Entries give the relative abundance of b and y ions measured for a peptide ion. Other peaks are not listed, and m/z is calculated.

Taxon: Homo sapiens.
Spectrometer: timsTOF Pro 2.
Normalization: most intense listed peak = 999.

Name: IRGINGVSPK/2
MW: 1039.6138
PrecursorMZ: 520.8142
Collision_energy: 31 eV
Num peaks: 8
244.166 451 y2
331.198 560 y3
440.298 665 b4
611.362 447 b6
710.431 999 b7
714.414 338 y7
771.436 412 y8
797.463 731 b8

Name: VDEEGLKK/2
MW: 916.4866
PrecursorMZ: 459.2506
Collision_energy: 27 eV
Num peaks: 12
215.103 44 b2
275.208 44 y2
344.145 45 b3
388.292 31 y3
445.313 114 y4
473.188 35 b4
530.209 40 b5
574.356 134 y5
643.293 64 b6
703.398 399 y6
771.388 41 b7
818.425 999 y7

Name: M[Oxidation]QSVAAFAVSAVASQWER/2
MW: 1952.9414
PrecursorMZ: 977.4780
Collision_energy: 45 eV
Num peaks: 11
276.101 999 b2
533.239 623 b5
751.344 427 b7
776.369 555 y6
822.381 768 b8
875.437 819 y7
921.450 837 b9
946.474 717 y8
1033.506 367 y9
1203.612 563 y11
1350.680 521 y12

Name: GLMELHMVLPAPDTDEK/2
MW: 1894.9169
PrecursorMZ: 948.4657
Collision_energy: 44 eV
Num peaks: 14
276.155 684 y2
492.230 855 y4
681.339 397 b6
704.310 910 y6
812.379 999 b7
872.400 637 y8
911.448 841 b8
985.484 520 y9
1024.532 630 b9
1084.552 650 y10
1192.622 465 b11
1215.593 862 y11
1465.736 68 y13
1594.778 732 y14

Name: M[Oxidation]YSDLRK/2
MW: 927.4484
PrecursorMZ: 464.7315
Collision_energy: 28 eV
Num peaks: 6
303.214 999 y2
311.106 591 b2
416.298 779 y3
531.325 512 y4
618.357 737 y5
781.420 755 y6

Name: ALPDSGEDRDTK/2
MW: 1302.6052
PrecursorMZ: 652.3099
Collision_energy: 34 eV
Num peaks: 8
484.240 415 b5
634.315 632 y5
820.380 591 y7
907.412 754 y8
941.432 999 b9
1022.439 802 y9
1056.459 360 b10
1119.491 619 y10

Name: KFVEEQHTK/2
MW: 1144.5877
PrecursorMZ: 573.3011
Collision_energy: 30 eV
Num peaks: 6
248.160 999 y2
642.321 726 y5
761.383 646 b6
870.432 282 y7
898.442 777 b7
1017.500 888 y8

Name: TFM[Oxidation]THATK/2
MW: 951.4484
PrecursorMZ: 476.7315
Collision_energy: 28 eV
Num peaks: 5
456.257 999 y4
497.206 616 b4
557.304 982 y5
704.340 791 y6
705.302 799 b6